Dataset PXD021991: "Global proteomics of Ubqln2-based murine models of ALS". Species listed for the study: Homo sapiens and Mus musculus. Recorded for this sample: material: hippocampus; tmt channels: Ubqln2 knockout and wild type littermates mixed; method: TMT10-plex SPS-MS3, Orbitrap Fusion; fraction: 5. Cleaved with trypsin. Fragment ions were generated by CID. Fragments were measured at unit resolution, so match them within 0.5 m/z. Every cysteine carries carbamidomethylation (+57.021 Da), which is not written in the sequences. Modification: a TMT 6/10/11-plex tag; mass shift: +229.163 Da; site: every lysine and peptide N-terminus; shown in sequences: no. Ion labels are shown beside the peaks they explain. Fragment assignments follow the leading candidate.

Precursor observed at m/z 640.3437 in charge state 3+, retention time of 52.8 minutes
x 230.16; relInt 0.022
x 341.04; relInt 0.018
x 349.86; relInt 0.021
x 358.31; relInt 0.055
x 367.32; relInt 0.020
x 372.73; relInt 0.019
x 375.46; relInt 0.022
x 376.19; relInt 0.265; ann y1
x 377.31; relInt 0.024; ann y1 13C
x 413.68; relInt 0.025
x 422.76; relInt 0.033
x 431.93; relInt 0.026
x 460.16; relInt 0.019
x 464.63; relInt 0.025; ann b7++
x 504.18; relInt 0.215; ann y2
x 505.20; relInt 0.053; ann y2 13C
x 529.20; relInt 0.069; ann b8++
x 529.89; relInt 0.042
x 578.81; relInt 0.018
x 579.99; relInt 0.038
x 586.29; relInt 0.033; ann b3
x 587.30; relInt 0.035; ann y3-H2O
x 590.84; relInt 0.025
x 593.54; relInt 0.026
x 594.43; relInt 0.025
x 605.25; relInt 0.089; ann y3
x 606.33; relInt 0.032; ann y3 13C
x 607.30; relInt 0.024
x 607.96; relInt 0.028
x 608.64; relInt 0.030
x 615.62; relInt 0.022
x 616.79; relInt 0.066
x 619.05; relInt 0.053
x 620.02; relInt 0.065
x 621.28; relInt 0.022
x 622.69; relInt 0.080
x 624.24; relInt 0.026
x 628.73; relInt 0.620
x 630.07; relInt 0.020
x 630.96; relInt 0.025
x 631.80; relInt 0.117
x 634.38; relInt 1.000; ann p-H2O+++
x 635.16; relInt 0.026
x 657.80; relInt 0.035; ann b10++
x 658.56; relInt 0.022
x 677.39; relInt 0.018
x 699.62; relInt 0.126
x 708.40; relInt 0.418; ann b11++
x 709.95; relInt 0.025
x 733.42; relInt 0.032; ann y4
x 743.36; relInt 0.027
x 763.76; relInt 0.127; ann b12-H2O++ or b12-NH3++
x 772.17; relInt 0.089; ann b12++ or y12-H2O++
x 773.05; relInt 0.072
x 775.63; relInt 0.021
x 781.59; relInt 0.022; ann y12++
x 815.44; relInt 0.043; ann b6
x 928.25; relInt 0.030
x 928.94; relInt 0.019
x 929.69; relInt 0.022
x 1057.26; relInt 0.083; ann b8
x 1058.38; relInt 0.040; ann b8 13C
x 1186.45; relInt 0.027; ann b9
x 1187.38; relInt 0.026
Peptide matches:
1. QVEDGGLEEQTQK: 99%
Calculated mass: 1918.0049 Da | Mass error: +2.3 ppm | Share of listed intensity explained: 57% | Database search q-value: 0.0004 | Source protein: MICAL-like protein 1 (Micall1, Q8BGT6) | Position in protein: 397-409 | Organism: Mus musculus | Observed mass: 1918.009 Da | Stretches of unproven order: V2-E3, D4-G6